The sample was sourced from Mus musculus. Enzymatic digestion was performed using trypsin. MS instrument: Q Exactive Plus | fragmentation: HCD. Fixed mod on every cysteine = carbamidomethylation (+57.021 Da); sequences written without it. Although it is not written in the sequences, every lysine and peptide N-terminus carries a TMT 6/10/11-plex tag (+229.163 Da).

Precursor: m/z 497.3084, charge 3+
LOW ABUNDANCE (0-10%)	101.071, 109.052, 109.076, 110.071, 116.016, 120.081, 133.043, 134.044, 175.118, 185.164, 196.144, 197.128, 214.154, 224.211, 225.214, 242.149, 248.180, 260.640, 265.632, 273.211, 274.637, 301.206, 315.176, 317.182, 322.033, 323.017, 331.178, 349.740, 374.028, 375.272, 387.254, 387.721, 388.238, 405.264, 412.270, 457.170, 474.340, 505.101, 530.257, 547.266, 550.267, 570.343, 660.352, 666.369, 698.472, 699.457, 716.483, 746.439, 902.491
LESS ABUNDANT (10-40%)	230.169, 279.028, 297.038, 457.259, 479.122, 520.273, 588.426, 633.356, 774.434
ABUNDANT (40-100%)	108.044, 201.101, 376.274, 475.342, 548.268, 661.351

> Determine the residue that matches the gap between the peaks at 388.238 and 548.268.
The distance between the peaks is 160.030, which fits the residue mass of cysteine (C) with carbamidomethylation, 160.031.

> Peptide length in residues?
Residue count: 9.

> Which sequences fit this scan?
ASCILQLVK 99%

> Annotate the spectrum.
101.071 = imm(Q) | 133.043 = imm(C(cam)) | 214.154 = internal LQ-CO | 230.169 = tag ion | 242.149 = internal LQ | 273.211 = a1 | 301.206 = b1 | 376.274 = y1 | 388.238 = b2 | 475.342 = y2 | 520.273 = a3 | 530.257 = b3-H2O | 548.268 = b3 | 588.426 = y3 | 633.356 = a4 | 661.351 = b4 | 698.472 = y4-H2O | 699.457 = y4-NH3 | 716.483 = y4 | 746.439 = a5 | 774.434 = b5 | 902.491 = b6

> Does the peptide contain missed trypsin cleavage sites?
Count: 0.